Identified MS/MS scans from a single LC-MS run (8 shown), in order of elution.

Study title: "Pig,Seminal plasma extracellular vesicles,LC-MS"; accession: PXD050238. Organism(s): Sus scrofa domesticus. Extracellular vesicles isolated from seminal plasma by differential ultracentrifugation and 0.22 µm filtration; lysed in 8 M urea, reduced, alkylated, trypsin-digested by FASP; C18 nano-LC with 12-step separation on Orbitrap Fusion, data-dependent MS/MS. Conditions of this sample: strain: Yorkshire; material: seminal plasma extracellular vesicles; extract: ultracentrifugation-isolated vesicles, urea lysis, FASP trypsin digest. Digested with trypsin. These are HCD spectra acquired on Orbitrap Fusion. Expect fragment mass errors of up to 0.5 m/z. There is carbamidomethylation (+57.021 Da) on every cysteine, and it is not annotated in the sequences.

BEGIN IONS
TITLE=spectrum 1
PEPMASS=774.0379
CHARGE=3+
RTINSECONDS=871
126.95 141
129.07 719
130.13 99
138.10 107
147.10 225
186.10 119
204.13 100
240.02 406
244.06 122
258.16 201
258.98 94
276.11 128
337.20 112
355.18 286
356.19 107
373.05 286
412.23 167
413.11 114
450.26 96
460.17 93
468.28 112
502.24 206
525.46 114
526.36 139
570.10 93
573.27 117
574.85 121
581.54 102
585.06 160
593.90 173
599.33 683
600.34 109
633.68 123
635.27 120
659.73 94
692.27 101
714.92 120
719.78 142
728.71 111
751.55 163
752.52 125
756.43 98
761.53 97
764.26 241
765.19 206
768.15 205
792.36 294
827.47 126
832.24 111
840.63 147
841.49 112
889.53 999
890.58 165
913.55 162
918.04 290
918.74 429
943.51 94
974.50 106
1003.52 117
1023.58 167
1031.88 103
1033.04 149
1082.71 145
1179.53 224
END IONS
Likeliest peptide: EKDLGPPGPEDSGKGQEPPEEK
P(correct): 0.99
Matched peaks:
| m/z | ion |
|---|---|
| 129.07 | y1-H2O |
| 147.10 | y1 |
| 258.16 | b2 |
| 276.11 | y2 |
| 355.18 | b3-H2O |
| 468.28 | b4-H2O |
| 502.24 | y4 |
| 599.33 | y5 |
| 600.34 | y5 isotope |
| 768.15 | precursor-H2O 3+ |
| 792.36 | y15 2+ |
| 889.53 | y17 2+ |
| 913.55 | y8 |
| 918.04 | y18 2+ |
| 974.50 | y19 2+ |
| 1003.52 | b10-NH3 |

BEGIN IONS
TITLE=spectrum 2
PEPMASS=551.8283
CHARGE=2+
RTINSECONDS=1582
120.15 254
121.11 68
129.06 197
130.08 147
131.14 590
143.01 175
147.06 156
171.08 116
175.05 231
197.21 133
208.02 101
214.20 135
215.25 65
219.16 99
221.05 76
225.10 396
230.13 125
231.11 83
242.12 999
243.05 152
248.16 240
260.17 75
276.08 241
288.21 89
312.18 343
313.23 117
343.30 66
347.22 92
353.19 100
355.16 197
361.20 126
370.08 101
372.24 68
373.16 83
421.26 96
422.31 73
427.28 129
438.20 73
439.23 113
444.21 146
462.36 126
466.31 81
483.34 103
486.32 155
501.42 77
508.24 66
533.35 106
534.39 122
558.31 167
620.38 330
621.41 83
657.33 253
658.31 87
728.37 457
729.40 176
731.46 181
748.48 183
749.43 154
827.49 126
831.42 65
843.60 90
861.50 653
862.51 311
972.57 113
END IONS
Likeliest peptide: LQLQSATITK
P(correct): 0.99
Matched peaks:
| m/z | ion |
|---|---|
| 129.06 | y1-H2O |
| 147.06 | y1 |
| 214.20 | a2 |
| 225.10 | b2-NH3 |
| 230.13 | y2-H2O |
| 242.12 | b2 |
| 248.16 | y2 |
| 343.30 | y3-H2O |
| 355.16 | b3 |
| 361.20 | y3 |
| 462.36 | y4 |
| 466.31 | b4-NH3 |
| 483.34 | b4 |
| 533.35 | y5 |
| 620.38 | y6 |
| 621.41 | y6 isotope |
| 748.48 | y7 |
| 827.49 | a8 |
| 861.50 | y8 |
| 862.51 | y8 isotope |
| 972.57 | y9-NH3 |

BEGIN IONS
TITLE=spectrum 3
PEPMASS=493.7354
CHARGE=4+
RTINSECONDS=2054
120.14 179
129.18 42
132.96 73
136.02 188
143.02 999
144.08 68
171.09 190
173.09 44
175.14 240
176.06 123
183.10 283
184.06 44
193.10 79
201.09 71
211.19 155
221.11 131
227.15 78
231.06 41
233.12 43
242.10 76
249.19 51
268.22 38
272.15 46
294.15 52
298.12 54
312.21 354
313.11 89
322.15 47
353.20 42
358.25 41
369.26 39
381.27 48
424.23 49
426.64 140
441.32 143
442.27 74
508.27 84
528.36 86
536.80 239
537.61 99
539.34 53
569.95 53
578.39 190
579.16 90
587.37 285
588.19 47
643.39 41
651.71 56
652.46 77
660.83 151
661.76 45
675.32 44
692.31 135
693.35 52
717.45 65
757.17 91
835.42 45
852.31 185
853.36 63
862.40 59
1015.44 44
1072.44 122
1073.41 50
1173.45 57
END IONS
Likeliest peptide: GIAAEPLFTGYCNHEHR
P(correct): 0.99
Matched peaks:
| m/z | ion |
|---|---|
| 120.14 | imm F |
| 136.02 | imm Y |
| 143.02 | a2 |
| 171.09 | b2 |
| 175.14 | y1 |
| 221.11 | y3 2+ |
| 242.10 | b3 |
| 294.15 | y2-H2O |
| 312.21 | y2 |
| 426.64 | y6 2+ |
| 441.32 | y3 |
| 508.27 | y7 2+ |
| 536.80 | y8 2+ |
| 539.34 | b6 |
| 578.39 | y4 or y9-H2O 2+ |
| 587.37 | y9 2+ |
| 652.46 | b7 |
| 660.83 | y10 2+ |
| 675.32 | y5-NH3 |
| 692.31 | y5 |
| 693.35 | y5 isotope |
| 717.45 | y11 2+ |
| 835.42 | y6-NH3 |
| 852.31 | y6 |
| 853.36 | y6 isotope |
| 1015.44 | y7 |
| 1072.44 | y8 |
| 1073.41 | y8 isotope |
| 1173.45 | y9 |

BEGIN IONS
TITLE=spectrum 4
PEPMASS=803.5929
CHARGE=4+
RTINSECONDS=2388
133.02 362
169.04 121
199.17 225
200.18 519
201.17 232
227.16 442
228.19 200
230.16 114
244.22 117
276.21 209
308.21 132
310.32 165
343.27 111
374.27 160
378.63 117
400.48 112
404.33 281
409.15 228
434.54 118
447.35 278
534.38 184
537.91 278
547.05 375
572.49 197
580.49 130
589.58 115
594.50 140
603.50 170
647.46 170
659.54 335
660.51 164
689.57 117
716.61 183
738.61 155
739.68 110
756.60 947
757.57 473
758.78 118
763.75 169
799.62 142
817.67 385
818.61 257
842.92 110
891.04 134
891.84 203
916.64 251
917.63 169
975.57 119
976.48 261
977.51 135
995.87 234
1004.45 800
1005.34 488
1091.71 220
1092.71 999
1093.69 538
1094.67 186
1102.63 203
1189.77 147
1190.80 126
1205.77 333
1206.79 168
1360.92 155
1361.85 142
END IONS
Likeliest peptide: SCRPASGTCDLPEFCLGNSGECPPDHYK
P(correct): 0.99
Matched peaks:
| m/z | ion |
|---|---|
| 310.32 | y2 |
| 404.33 | b3 |
| 447.35 | y3 |
| 547.05 | b10 2+ |
| 572.49 | b5 |
| 594.50 | y15 3+ or b11-H2O 2+ |
| 603.50 | b11 2+ |
| 659.54 | y5 or b6 |
| 716.61 | b7 or b13 2+ |
| 738.61 | y6-H2O |
| 756.60 | y6 |
| 757.57 | y6 isotope |
| 817.67 | y14 2+ or b8 |
| 891.04 | y15 2+ |
| 916.64 | y7 |
| 917.63 | y7 isotope |
| 1092.71 | b10 |
| 1093.69 | b10 isotope |
| 1102.63 | y9 |
| 1189.77 | y10 |
| 1190.80 | y10 isotope |
| 1205.77 | b11 |
| 1206.79 | b11 isotope |
| 1360.92 | y12 |
| 1361.85 | y12 isotope |

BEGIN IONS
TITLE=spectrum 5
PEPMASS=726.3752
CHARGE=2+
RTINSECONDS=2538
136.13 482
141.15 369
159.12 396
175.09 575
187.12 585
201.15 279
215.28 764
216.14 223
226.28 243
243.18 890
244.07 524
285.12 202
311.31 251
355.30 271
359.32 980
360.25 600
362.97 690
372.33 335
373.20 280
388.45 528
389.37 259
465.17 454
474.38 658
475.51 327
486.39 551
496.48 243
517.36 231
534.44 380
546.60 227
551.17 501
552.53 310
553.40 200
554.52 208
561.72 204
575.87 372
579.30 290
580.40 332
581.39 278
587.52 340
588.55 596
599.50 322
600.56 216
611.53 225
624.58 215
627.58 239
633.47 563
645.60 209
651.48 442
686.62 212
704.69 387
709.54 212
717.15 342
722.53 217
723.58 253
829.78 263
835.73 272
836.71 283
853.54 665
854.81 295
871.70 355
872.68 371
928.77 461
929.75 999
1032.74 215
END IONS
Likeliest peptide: LEENLPETHSVAL
P(correct): 0.99
Matched peaks:
| m/z | ion |
|---|---|
| 215.28 | a2 |
| 243.18 | b2 |
| 372.33 | b3 |
| 486.39 | b4 |
| 599.50 | b5 |
| 627.58 | y6 |
| 717.15 | precursor-H2O 2+ |
| 853.54 | y8 |

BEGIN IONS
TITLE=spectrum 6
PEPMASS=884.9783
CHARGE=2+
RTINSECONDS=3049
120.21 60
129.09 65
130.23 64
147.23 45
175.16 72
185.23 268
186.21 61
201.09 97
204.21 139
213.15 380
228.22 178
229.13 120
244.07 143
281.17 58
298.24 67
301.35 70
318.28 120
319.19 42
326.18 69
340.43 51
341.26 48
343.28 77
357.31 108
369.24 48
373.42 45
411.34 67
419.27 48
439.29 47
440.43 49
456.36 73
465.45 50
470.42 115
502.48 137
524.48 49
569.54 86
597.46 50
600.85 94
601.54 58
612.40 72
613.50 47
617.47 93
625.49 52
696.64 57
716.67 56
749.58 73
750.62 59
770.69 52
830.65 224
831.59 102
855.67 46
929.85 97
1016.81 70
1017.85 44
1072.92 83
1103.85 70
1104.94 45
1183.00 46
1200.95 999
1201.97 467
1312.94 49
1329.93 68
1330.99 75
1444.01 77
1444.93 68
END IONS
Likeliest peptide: VLLNEPSSVNVDEVVR
P(correct): 0.99
Matched peaks:
| m/z | ion |
|---|---|
| 175.16 | y1 |
| 185.23 | a2 |
| 213.15 | b2 |
| 373.42 | y3 |
| 440.43 | b4 |
| 465.45 | y8 2+ |
| 502.48 | y4 |
| 569.54 | b5 |
| 600.85 | y11 2+ |
| 617.47 | y5 |
| 716.67 | y6 |
| 830.65 | y7 |
| 831.59 | y7 isotope |
| 929.85 | y8 |
| 1016.81 | y9 |
| 1017.85 | y9 isotope |
| 1103.85 | y10 |
| 1104.94 | y10 isotope |
| 1200.95 | y11 |
| 1201.97 | y11 isotope |
| 1312.94 | y12-NH3 |
| 1329.93 | y12 |
| 1444.01 | y13 |
| 1444.93 | y13 isotope |

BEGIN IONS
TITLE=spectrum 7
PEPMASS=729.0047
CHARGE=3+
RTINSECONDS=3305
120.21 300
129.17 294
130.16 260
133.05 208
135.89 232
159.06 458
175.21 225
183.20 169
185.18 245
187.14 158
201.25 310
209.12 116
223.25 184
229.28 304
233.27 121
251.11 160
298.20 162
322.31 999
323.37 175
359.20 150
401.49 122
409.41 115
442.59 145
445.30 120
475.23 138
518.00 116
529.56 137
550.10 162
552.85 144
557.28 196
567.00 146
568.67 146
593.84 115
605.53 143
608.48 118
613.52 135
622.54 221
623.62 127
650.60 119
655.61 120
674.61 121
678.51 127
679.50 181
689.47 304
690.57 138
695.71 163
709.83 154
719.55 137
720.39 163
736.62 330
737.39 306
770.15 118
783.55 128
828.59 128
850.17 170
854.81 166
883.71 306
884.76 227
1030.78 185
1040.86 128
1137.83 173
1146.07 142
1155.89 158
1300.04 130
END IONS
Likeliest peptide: EVVCHASAWDFFNGKDFR
P(correct): 0.99
Matched peaks:
| m/z | ion |
|---|---|
| 120.21 | imm F |
| 159.06 | imm W |
| 175.21 | y1 |
| 201.25 | a2 |
| 229.28 | b2 |
| 322.31 | y2 |
| 442.59 | y7 2+ |
| 567.00 | y14 3+ |
| 605.53 | y5-NH3 |
| 622.54 | y5 |
| 678.51 | b6-H2O |
| 719.55 | y6-NH3 |
| 736.62 | y6 |
| 783.55 | b7 |
| 883.71 | y7 |
| 1030.78 | y8 |

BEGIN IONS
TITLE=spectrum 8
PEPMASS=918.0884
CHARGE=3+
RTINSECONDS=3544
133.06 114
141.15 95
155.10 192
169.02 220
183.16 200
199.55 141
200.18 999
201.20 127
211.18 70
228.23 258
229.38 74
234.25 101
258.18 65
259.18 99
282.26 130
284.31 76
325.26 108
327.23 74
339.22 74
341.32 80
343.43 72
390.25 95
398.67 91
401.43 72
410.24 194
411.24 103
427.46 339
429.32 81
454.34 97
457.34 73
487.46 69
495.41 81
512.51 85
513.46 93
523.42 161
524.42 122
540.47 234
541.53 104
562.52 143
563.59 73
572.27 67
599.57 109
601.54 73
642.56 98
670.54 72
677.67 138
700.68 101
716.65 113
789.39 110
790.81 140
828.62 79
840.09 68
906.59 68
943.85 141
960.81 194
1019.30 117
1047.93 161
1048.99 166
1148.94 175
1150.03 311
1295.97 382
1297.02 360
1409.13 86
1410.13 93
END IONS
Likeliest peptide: NLDNCVNIILLADHGM[Oxidation]DQTYCEK
P(correct): 0.90
Matched peaks:
| m/z | ion |
|---|---|
| 200.18 | a2 |
| 343.43 | b3 |
| 457.34 | b4 |
| 599.57 | y4 |
| 677.67 | b12 2+ |
| 700.68 | y5 or y11 2+ |
| 716.65 | b6 |
| 828.62 | y6 |
| 840.09 | y14-H2O 2+ |
| 943.85 | b8 or y7 |
| 1019.30 | y17 2+ |
| 1148.94 | y19 2+ |